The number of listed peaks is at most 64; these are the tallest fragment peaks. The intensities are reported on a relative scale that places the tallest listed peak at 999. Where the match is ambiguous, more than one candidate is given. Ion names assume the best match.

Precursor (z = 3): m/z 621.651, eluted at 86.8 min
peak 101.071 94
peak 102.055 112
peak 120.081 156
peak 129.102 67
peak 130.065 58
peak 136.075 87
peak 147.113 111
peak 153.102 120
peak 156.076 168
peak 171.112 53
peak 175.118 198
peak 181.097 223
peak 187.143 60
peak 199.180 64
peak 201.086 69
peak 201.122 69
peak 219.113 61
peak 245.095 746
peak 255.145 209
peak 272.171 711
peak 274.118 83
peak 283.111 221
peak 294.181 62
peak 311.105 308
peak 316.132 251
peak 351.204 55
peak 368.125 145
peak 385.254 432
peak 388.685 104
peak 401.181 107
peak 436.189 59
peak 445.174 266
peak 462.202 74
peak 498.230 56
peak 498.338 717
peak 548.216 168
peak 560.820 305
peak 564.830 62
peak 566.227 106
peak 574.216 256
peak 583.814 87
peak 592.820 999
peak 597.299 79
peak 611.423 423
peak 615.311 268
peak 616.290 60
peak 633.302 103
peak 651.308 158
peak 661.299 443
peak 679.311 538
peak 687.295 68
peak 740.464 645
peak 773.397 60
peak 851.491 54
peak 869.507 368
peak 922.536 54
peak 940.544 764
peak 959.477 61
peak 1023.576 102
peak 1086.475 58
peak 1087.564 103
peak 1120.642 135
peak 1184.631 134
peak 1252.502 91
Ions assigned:
* 175.118 = y1+ +R
* 272.171 = y2+ +P
* 385.254 = y3+ +I
* 498.338 = y4+ +L
* 611.423 = y5+ +I
* 740.464 = y6+ +E
* 869.507 = y7+ +E
* 940.544 = y8+ +A
* 1184.631 = y10+ +PM[Oxidation]
* 592.820 = y10++
* 311.105 = b2+ +M[Oxidation]Y
* 368.125 = b3+ +G
* 566.227 = b5+ +PT
* 679.311 = b6+ +I
* 255.145 = y2-NH3+
* 851.491 = y7-H2O+
* 922.536 = y8-H2O+
* 1023.576 = y9-CH4SO+
* 560.820 = y10-CH4SO++
* 583.814 = y10-H2O++
* 401.181 = b4-CH4SO+
* 548.216 = b5-H2O+
* 615.311 = b6-CH4SO+
* 661.299 = b6-H2O+
* 283.111 = a2+
* 201.086 = internal-AE
* 245.095 = internal-PM[Oxidation]
* 316.132 = internal-PM[Oxidation]A
* 445.174 = internal-PM[Oxidation]AE
* 574.216 = internal-PM[Oxidation]AEE
* 687.295 = internal-PM[Oxidation]AEEI
* 102.055 = E immonium
* 136.075 = Y immonium
Potential peptides:
#1 M[Oxidation]YGPTIPM[Oxidation]AEEILIPR - near certain, 99%
Modified residues: oxidation on M1 and oxidation on M8
Theoretical neutral mass: 1861.9318 Da
Explained intensity: 79%
Backbone bonds with an ion: 12 of 15
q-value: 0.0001
Precursor neutral mass: 1861.931 Da
Order taken from the database: M1-Y2, P4-T5, P7-M8

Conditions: Species: Marchantia polymorpha. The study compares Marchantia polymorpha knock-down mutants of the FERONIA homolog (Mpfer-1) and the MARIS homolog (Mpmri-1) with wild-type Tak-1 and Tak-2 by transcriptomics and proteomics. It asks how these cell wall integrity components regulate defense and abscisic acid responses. Proteins were cut into peptides with trypsin. These are HCD spectra acquired on Q Exactive Plus.